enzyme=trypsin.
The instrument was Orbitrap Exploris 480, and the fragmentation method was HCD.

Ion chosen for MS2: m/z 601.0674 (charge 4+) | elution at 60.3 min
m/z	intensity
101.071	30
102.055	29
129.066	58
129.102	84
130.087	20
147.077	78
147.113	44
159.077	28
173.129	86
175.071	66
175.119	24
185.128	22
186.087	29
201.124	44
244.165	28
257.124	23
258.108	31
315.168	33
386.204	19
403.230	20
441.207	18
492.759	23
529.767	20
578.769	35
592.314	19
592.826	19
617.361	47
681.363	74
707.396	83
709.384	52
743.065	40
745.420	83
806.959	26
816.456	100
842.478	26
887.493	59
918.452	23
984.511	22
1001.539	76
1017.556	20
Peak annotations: 147.113: y1 | 707.396: y13^2 | 806.959: y15^2 | 842.478: y16^2 | 709.384: y20^3 | 743.065: y21^3 | 175.071: b2 | 129.102: y1-18 | 130.087: y1-17 | 258.108: b3-18 | 147.077: a2 | 257.124: internal-AAN | 101.071: immonium Q | 102.055: immonium E
Potential peptides:
#1 SSTGEQQAAKPDLAANYRPVGLK, probability 90%
Modified residues: none
Monoisotopic mass: 2400.2397 Da
Matched intensity: 38%
Backbone bonds with an ion: 6 of 22
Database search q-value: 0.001
Observed mass: 2400.240 Da
Order not fixed by the main ion series: G4-Q7, A9-K10, P11-L22